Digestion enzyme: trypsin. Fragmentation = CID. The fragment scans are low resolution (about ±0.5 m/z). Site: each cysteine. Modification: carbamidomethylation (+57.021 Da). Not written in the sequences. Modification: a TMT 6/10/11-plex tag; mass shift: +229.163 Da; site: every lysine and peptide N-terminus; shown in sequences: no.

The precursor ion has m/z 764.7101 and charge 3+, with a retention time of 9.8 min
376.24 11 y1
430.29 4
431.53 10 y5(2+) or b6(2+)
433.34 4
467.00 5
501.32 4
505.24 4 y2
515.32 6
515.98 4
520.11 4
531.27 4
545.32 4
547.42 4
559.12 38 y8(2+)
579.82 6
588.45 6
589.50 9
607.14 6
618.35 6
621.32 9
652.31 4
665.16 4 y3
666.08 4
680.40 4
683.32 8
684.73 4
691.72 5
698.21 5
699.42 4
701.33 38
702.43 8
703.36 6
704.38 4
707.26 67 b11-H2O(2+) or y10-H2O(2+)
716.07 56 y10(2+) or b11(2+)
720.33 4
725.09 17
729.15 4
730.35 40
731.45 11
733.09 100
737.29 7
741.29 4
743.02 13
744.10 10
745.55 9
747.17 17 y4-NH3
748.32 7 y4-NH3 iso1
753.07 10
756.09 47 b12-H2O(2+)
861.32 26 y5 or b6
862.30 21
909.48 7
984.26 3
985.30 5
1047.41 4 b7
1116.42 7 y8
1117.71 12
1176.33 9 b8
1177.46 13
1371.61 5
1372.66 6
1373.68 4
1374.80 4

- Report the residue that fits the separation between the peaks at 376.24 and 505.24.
  The step is 129.00; glutamate (E) has residue mass 129.04 and matches it.

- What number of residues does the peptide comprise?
  Peptide length = 16 residues.

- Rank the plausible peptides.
  CNAQGTWEPSAPVCEK
Posterior probability: 99%
Other candidates: none in contention

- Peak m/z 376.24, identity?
  m/z 376.24: y1, the last residue (K), charge 1+.